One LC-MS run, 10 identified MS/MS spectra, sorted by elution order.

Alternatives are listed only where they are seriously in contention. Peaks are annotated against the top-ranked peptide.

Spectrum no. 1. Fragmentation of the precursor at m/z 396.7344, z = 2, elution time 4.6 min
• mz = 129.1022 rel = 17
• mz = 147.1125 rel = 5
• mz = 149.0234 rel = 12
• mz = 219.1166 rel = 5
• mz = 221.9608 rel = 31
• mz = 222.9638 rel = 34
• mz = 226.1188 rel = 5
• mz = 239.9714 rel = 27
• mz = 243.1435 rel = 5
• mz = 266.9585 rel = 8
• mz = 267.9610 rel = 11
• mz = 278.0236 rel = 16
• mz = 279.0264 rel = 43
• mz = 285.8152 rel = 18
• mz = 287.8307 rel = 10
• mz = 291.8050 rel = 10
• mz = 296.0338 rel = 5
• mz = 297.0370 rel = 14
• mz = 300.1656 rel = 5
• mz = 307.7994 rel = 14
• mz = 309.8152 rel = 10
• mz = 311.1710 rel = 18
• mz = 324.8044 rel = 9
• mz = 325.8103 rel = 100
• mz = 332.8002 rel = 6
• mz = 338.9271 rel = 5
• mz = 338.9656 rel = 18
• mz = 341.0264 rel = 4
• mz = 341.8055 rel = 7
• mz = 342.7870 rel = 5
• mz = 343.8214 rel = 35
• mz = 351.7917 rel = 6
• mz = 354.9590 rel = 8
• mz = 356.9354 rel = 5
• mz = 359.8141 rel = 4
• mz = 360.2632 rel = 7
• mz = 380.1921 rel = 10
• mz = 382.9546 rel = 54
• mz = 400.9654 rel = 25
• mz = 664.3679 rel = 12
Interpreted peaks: 129.1022 y1-H2O; 147.1125 y1; 664.3679 y6
Best hit: KPYVASK, strong, 90%
Mass error: +0.1 ppm
Backbone bonds with an ion: 2 of 6
Organism: Verticillium dahliae

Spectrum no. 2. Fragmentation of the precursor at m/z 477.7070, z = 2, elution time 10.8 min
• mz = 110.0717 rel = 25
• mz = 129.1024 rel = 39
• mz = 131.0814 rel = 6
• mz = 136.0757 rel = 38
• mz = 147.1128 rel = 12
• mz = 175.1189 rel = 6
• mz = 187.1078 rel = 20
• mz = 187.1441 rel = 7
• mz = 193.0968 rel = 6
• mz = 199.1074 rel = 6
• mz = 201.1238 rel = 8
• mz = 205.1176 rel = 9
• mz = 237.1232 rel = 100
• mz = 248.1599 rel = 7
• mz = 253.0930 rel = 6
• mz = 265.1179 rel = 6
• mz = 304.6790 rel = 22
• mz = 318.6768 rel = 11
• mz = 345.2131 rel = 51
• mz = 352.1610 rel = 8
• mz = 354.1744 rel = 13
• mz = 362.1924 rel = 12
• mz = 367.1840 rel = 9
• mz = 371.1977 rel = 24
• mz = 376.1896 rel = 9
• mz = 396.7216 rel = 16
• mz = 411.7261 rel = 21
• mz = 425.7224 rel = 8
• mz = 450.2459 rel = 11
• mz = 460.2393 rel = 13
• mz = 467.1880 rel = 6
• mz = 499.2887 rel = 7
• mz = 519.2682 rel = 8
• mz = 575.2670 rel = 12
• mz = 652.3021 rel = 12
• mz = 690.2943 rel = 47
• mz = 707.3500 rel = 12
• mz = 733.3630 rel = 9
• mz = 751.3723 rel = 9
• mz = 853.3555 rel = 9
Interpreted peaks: 129.1024 y1-H2O; 136.0757 Y immonium; 147.1128 y1; 199.1074 int(PT); 237.1232 a2; 248.1599 y2; 265.1179 b2; 345.2131 y3; 460.2393 y4; 575.2670 y5; 690.2943 y6; 853.3555 y7
Best hit: TYDDDPTK, very strong, 99%
Mass error: +1.7 ppm
Backbone bonds with an ion: 7 of 7

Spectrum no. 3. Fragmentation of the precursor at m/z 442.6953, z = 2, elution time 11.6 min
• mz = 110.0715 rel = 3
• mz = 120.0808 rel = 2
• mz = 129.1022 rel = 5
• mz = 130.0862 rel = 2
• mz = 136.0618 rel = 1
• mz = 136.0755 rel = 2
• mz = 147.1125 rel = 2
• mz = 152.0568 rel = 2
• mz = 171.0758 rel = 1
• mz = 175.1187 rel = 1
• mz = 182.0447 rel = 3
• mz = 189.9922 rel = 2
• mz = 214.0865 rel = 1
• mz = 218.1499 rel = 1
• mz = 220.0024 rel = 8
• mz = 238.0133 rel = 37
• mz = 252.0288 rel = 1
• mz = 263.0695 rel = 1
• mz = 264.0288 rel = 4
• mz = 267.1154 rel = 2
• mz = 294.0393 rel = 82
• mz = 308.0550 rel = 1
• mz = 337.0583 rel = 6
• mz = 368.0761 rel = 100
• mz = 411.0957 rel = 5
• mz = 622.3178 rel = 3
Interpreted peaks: 120.0808 F immonium; 129.1022 y1-H2O; 130.0862 y1-NH3; 147.1125 y1; 218.1499 y2; 263.0695 b2; 622.3178 y5
Best hit: DM(+15.99)FEQAK, strong, 90%
Mass error: +1.7 ppm
Backbone bonds with an ion: 3 of 6

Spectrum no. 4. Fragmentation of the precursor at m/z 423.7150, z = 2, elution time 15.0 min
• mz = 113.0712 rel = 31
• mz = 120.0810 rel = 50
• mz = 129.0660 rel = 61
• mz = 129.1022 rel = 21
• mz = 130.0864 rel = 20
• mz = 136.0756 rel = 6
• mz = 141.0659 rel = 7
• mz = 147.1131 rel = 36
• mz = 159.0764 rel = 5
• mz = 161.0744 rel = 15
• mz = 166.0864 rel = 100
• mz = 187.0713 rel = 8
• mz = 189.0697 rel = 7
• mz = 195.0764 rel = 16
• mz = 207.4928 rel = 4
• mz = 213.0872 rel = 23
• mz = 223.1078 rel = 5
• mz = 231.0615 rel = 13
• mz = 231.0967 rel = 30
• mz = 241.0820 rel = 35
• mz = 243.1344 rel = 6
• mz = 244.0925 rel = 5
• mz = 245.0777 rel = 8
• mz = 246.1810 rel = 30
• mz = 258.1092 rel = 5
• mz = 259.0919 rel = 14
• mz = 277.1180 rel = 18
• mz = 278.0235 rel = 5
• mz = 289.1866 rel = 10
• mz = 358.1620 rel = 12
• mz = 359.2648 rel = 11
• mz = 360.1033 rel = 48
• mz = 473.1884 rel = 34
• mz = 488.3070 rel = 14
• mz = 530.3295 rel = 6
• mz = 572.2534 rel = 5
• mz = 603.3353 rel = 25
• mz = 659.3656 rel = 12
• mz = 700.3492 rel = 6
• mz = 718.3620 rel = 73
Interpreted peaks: 129.0660 b2; 129.1022 y1-H2O; 130.0864 y1-NH3; 147.1131 y1; 244.0925 b3; 246.1810 y2; 358.1620 int(DEL); 359.2648 y3; 360.1033 int(DDE); 473.1884 int(DDEL); 488.3070 y4; 603.3353 y5; 700.3492 y6-H2O; 718.3620 y6
Best hit: GADDELVK, very strong, 99%
Mass error: +2.8 ppm
Backbone bonds with an ion: 6 of 7

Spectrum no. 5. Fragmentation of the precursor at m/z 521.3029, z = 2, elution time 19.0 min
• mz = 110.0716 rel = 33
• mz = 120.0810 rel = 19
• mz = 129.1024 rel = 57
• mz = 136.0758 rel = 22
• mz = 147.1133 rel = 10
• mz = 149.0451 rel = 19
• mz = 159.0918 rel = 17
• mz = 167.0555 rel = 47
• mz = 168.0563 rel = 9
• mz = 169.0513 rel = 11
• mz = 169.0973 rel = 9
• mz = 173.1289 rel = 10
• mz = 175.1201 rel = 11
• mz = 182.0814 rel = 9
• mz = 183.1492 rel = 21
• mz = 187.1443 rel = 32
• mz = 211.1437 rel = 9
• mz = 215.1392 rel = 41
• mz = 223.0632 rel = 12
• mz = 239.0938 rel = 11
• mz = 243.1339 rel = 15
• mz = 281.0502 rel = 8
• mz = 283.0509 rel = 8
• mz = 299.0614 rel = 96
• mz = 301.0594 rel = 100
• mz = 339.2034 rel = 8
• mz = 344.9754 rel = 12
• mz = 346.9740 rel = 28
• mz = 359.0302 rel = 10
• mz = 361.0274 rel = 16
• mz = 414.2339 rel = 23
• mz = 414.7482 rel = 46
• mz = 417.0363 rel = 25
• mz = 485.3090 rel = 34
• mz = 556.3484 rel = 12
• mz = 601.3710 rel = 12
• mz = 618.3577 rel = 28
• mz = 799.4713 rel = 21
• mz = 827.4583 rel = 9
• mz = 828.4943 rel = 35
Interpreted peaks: 129.1024 y1-H2O; 147.1133 y1; 215.1392 a2; 243.1339 b2; 485.3090 y4; 556.3484 y5; 799.4713 y8
Best hit: IEGSVAPIQK, strong, 90%
Mass error: +4.4 ppm
Backbone bonds with an ion: 4 of 9

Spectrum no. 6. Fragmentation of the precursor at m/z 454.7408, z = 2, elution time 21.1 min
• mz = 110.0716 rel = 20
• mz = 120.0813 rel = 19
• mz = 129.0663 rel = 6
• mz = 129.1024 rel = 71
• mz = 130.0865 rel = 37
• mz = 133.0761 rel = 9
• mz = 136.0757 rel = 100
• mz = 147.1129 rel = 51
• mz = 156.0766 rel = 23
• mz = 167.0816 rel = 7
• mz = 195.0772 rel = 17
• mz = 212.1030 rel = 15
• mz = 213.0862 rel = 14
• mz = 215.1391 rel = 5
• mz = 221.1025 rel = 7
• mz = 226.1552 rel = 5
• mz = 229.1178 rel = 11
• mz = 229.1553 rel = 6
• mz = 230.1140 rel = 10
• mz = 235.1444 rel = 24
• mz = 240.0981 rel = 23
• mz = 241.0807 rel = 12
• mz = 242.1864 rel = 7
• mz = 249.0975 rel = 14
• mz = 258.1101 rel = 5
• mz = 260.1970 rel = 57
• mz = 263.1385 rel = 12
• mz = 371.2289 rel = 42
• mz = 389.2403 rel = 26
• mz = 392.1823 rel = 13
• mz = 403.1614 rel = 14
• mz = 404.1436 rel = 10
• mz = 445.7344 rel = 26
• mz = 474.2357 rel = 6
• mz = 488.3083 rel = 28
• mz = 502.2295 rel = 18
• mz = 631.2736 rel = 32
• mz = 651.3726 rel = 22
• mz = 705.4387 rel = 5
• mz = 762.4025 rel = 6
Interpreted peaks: 129.1024 y1-H2O; 130.0865 y1-NH3; 136.0757 Y immonium; 147.1129 y1; 229.1178 int(VE); 230.1140 a2; 235.1444 int(YV-CO); 240.0981 b2-H2O; 241.0807 b2-NH3; 242.1864 y2-H2O; 258.1101 b2; 260.1970 y2; 263.1385 int(YV); 371.2289 y3-H2O; 389.2403 y3; 392.1823 int(EYV); 403.1614 b3-H2O; 404.1436 b3-NH3; 445.7344 prec-H2O++; 488.3083 y4; 502.2295 b4-H2O; 631.2736 b5-H2O; 651.3726 y5; 762.4025 y6-H2O
Best hit: QEYVELK, very strong, 99%
Mass error: +2.1 ppm
Backbone bonds with an ion: 5 of 6

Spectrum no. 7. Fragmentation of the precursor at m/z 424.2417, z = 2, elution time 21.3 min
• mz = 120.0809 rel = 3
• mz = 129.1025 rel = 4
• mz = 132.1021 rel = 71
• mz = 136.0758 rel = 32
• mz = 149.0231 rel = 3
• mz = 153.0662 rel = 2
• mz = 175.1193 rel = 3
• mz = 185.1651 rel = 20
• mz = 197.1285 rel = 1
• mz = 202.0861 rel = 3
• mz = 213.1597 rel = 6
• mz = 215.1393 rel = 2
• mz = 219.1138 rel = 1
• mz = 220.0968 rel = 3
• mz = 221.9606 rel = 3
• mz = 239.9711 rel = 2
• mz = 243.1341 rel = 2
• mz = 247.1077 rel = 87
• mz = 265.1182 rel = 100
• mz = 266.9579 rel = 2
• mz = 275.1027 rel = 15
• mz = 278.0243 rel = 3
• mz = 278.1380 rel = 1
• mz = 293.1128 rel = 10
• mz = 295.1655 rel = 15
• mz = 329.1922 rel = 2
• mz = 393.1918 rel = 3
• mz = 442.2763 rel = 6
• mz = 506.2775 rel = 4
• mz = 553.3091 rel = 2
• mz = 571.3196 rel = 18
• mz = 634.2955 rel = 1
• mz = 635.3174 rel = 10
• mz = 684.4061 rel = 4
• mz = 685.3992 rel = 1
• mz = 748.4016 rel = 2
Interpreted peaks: 175.1193 y1; 185.1651 a2; 213.1597 b2; 329.1922 y3-CH4SO; 393.1918 y3; 442.2763 y4-CH4SO; 506.2775 y4; 571.3196 y5-CH4SO; 635.3174 y5; 684.4061 y6-CH4SO; 748.4016 y6
Best hit: VLEIAM(+15.99)R, strong, 90%
Mass error: +6.5 ppm
Backbone bonds with an ion: 5 of 6

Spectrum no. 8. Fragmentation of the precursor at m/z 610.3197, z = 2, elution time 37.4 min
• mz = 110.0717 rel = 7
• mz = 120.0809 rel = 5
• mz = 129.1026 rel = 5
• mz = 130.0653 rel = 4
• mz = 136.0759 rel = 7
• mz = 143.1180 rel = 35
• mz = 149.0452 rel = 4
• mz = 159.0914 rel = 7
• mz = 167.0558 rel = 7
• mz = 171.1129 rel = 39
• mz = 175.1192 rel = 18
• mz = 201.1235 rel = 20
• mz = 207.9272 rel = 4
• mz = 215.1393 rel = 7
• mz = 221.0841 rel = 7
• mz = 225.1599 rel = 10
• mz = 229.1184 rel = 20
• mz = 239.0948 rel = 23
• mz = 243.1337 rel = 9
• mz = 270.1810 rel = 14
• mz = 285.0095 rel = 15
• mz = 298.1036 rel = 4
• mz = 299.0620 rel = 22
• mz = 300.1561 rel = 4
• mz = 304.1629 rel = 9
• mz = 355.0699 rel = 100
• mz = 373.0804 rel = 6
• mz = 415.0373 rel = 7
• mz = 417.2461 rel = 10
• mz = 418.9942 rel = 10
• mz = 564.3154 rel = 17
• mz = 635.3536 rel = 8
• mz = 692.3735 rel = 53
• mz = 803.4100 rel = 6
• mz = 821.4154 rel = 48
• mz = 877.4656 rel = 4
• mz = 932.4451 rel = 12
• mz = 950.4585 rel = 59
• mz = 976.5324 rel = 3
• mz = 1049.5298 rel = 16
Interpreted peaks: 120.0809 F immonium; 143.1180 a2; 171.1129 b2; 175.1192 y1; 201.1235 int(VE-CO); 215.1393 int(IE-CO); 229.1184 int(VE); 243.1337 int(IE); 270.1810 b3; 304.1629 y2; 417.2461 y3; 564.3154 y4; 635.3536 y5; 692.3735 y6; 803.4100 y7-H2O; 821.4154 y7; 932.4451 y8-H2O; 950.4585 y8; 1049.5298 y9
Best hit: GLVEEGAFIER, very strong, 99%
Mass error: +0.3 ppm
Backbone bonds with an ion: 9 of 10

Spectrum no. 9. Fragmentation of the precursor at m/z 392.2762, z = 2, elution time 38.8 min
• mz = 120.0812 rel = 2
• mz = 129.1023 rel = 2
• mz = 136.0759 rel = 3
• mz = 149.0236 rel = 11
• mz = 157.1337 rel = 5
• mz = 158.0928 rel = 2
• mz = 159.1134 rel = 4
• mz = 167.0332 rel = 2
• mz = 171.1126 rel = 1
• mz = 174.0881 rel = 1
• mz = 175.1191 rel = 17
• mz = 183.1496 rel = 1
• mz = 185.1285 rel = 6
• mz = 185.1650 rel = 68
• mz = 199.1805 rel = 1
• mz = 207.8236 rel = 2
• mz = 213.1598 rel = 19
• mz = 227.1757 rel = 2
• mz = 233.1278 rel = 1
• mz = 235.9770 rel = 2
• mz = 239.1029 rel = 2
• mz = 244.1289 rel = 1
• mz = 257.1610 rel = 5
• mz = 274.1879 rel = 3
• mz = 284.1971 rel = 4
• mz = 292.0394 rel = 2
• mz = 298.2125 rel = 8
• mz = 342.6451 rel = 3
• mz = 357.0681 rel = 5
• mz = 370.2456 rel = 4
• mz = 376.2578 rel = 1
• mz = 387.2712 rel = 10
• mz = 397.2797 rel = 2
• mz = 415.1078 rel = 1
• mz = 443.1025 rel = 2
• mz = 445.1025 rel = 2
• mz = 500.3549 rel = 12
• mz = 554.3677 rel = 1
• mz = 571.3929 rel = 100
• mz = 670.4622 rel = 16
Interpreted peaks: 157.1337 int(AL-CO); 158.0928 y1-NH3; 171.1126 int(VA); 175.1191 y1; 185.1285 int(AL); 185.1650 a2; 199.1805 int(LL-CO); 213.1598 b2; 227.1757 int(LL); 257.1610 y2-NH3; 274.1879 y2; 284.1971 b3; 298.2125 int(ALL); 370.2456 y3-NH3; 387.2712 y3; 397.2797 b4; 500.3549 y4; 554.3677 y5-NH3; 571.3929 y5; 670.4622 y6
Best hit: LVALLVR, very strong, 99%
Mass error: +0.0 ppm
Backbone bonds with an ion: 6 of 6

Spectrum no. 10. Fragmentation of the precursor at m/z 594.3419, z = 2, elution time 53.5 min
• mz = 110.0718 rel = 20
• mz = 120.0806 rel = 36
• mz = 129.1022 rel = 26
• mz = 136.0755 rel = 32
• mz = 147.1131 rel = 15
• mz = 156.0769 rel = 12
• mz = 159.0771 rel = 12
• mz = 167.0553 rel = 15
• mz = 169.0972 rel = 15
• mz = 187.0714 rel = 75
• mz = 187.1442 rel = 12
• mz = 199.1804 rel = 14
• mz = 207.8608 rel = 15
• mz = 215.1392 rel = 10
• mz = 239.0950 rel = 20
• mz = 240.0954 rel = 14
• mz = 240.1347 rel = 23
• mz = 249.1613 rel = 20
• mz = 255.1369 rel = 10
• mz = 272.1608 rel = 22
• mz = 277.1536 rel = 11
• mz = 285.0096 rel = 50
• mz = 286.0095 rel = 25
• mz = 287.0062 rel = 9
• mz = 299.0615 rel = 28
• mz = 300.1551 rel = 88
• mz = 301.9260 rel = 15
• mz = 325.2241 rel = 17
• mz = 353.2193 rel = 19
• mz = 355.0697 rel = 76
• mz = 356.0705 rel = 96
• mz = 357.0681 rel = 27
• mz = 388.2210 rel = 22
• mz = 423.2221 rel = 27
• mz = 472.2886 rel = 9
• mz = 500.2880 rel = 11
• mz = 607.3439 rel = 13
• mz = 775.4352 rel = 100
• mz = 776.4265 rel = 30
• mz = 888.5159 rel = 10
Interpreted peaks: 120.0806 F immonium; 129.1022 y1-H2O; 147.1131 y1; 159.0771 a2; 187.0714 b2; 240.1347 int(PAA); 272.1608 a3; 300.1551 b3; 353.2193 int(LPAA); 388.2210 y7++; 423.2221 y3; 500.2880 int(PAAIF); 607.3439 y5; 775.4352 y7; 888.5159 y8
Best hit: GELLPAAIFEK, very strong, 99%
Mass error: +8.0 ppm
Backbone bonds with an ion: 6 of 10

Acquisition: The digesting enzyme was trypsin. The instrument was Q Exactive, and the fragmentation method was HCD.